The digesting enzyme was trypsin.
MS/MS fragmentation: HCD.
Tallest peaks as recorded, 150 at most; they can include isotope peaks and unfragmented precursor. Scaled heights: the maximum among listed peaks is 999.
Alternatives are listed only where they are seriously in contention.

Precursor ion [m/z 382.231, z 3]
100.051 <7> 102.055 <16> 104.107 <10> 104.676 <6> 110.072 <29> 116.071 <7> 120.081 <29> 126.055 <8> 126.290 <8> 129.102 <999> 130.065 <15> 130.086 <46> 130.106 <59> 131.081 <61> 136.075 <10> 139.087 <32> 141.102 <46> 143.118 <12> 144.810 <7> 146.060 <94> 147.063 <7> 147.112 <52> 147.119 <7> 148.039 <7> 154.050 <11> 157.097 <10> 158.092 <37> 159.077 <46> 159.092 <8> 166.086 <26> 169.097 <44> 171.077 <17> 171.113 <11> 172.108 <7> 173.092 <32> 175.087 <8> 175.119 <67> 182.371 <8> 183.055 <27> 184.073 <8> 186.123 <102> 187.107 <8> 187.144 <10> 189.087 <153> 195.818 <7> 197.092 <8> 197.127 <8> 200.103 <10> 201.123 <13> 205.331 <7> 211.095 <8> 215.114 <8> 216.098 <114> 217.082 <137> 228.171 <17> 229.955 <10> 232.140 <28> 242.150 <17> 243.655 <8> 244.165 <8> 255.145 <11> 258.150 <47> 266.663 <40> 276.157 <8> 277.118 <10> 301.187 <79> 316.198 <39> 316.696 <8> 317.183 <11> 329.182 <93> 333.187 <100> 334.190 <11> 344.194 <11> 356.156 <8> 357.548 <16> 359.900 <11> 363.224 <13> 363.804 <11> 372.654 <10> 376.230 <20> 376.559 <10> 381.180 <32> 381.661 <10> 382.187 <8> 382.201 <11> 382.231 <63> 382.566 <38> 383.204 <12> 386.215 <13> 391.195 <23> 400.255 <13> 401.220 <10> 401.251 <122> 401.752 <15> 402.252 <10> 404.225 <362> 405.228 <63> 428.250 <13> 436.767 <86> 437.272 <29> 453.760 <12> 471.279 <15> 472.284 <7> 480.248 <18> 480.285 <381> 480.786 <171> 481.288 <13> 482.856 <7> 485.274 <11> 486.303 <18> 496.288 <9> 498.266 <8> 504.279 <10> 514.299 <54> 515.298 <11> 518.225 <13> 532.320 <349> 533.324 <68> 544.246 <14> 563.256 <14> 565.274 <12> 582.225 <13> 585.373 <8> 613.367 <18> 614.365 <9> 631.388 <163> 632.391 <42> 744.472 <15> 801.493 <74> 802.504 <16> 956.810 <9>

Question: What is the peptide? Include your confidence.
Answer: GKSAGLVKATGR (confidence 99%)

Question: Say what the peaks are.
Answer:
internal-SA-CO: 131.081
internal-GL-CO: 143.118
y1-NH3+: 158.092
internal-SA: 159.077
b2-NH3+: 169.097
internal-GL: 171.113
internal-AT: 173.092
y1+: 175.119
b2+: 186.123
y2-NH3+: 215.114
internal-SAG: 216.098
internal-VK: 228.171
y2+: 232.140
internal-AGL: 242.150
b3-H2O+: 255.145
y5-NH3++: 258.150
y5++: 266.663
internal-KAT: 301.187
y6++: 316.198
y6++ iso1: 316.696
internal-SAGL: 329.182
y3+: 333.187
y3+ iso1: 334.190
b4+: 344.194
y11+++: 363.224
parent-H2O+++: 376.230
parent-NH3+++: 376.559
parent+++: 382.231
parent+++ iso1: 382.566
y4-H2O+: 386.215
internal-VKAT: 400.255
y8++: 401.251
y8++ iso1: 401.752
y8++ iso2: 402.252
y4+: 404.225
y4+ iso1: 405.228
y9++: 436.767
y9++ iso1: 437.272
y10-H2O++: 471.279
y10++: 480.285
y10++ iso1: 480.786
y10++ iso2: 481.288
a6+: 486.303
b6-H2O+: 496.288
b6+: 514.299
b6+ iso1: 515.298
y5+: 532.320
y5+ iso1: 533.324
a7+: 585.373
b7+: 613.367
b7+ iso1: 614.365
y6+: 631.388
y6+ iso1: 632.391
y7+: 744.472
y8+: 801.493
y8+ iso1: 802.504